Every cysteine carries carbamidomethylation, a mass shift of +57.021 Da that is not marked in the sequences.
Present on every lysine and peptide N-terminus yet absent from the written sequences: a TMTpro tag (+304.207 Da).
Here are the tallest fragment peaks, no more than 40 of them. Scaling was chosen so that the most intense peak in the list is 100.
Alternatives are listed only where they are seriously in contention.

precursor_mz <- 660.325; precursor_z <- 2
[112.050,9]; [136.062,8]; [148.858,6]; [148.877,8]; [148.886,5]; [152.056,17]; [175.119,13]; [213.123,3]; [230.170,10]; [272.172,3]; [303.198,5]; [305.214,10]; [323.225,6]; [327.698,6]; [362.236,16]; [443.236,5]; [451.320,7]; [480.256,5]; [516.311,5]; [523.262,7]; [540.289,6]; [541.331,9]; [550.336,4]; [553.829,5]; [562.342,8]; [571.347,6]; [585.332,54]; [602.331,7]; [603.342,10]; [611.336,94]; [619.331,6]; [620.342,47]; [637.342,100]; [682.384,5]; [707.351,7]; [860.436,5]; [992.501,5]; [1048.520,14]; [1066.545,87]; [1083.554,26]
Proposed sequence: GPGS[+79.9663]PPPGNR 99%
Molecular formula: C47[13C]7H88N15[15N]2O19P
Theoretical neutral mass: 1318.6356 Da
Share of listed intensity explained: 49%
Bonds covered: 6 of 9
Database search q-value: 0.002
Protein match: GDP-fucose protein O-fucosyltransferase 4 (Fut11, Q8BHC9)
Position in protein: 57-66
Ions assigned:
[112.050,9] (?); [136.062,8] (?); [148.858,6] (?); [148.877,8] (?); [148.886,5] (?); [152.056,17] (?); [175.119,13] (y1); [213.123,3] (?); [230.170,10] (?); [272.172,3] (?); [303.198,5] (?); [305.214,10] (cleaved tag); [323.225,6] (?); [327.698,6] (?); [362.236,16] (b1); [443.236,5] (y4); [451.320,7] (?); [480.256,5] (?); [516.311,5] (b3); [523.262,7] (y5-NH3); [540.289,6] (y5); [541.331,9] (?); [550.336,4] (?); [553.829,5] (?); [562.342,8] (?); [571.347,6] (?); [585.332,54] (b4-H3PO4); [602.331,7] (?); [603.342,10] (?); [611.336,94] (prec-H3PO4^2+); [619.331,6] (?); [620.342,47] (?); [637.342,100] (y6); [682.384,5] (b5-H3PO4); [707.351,7] (?); [860.436,5] (y9-H3PO4); [992.501,5] (?); [1048.520,14] (?); [1066.545,87] (?); [1083.554,26] (?)

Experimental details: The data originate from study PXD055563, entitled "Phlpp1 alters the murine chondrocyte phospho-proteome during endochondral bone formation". Source organism: Mus musculus. Digested with trypsin. Measured on Orbitrap Fusion Lumos.